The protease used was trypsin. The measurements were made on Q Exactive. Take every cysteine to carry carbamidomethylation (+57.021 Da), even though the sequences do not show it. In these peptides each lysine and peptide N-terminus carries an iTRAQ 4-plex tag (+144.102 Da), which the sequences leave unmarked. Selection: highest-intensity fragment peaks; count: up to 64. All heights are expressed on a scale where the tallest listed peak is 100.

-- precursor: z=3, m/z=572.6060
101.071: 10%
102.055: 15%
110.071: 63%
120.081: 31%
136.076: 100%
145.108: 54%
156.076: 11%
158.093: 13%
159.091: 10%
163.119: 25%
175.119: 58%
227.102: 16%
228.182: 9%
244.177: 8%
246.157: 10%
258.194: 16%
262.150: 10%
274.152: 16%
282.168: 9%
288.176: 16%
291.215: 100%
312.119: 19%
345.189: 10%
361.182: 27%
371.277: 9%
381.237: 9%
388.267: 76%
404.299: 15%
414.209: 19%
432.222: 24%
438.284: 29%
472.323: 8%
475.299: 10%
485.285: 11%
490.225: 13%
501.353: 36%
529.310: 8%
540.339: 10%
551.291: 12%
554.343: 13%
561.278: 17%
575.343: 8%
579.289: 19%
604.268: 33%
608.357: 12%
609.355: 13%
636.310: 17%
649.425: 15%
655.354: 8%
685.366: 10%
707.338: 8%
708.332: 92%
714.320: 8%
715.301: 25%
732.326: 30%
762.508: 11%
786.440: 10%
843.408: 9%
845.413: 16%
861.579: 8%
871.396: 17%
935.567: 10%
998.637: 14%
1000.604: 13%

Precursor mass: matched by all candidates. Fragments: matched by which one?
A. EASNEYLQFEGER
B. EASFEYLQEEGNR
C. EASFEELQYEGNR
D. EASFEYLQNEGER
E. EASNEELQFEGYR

Candidate D: EASFEYLQNEGER.

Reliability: near certain, 99%
Peak labels: Q immonium (101.071); E immonium (102.055); F immonium (120.081); Y immonium (136.076); tag ion (145.108); y1-NH3 (158.093); y1 (175.119); a1 (246.157); b1 (274.152); b2 (345.189); y3 (361.182); b3-H2O (414.209); b3 (432.222); y4 (490.225); a4 (551.291); b4-H2O (561.278); b4 (579.289); y5 (604.268); b5 (708.332); y6-H2O (714.320); y6-NH3 (715.301); y6 (732.326); y7 (845.413); b6 (871.396)